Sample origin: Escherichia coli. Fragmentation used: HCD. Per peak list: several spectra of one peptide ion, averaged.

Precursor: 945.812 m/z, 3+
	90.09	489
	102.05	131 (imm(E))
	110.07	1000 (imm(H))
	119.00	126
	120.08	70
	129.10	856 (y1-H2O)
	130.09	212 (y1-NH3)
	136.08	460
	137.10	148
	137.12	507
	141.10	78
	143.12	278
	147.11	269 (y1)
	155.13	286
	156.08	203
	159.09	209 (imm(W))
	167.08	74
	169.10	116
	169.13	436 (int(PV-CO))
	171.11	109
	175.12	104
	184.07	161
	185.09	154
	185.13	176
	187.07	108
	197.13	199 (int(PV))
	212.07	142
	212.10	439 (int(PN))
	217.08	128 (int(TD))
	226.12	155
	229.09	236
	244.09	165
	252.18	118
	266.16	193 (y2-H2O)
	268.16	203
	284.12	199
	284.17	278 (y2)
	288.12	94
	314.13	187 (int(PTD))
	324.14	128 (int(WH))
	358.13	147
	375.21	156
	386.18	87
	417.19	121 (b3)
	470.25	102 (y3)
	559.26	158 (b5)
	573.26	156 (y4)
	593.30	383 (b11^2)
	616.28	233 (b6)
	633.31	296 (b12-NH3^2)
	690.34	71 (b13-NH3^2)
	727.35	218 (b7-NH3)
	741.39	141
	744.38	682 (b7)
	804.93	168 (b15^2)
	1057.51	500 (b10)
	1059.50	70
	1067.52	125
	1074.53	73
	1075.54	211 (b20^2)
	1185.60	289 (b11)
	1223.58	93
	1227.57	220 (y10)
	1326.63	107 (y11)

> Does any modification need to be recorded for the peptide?
Yes, namely carbamidomethylation on C16.

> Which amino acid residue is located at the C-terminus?
K, lysine.

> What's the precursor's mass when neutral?
M = (m/z − 1.00728) × 3 = 2834.414 Da.

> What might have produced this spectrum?
RMEAAGKPTDKPNLVC[Carbamidomethyl]GPVQICWHK [firm, 99%]

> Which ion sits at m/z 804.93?
m/z 804.93: b15^2, the first 15 residues (RMEAAGKPTDKPNLV), charge 2+.

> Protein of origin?
Glutamate decarboxylase alpha (gadA, P69908), residues 144 to 168; number of other genes with the same peptide: 1.

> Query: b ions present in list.
b3, b5, b6, b7, b10, b11, b15 and b20.

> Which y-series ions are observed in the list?
y1, y2, y3, y4, y10 and y11.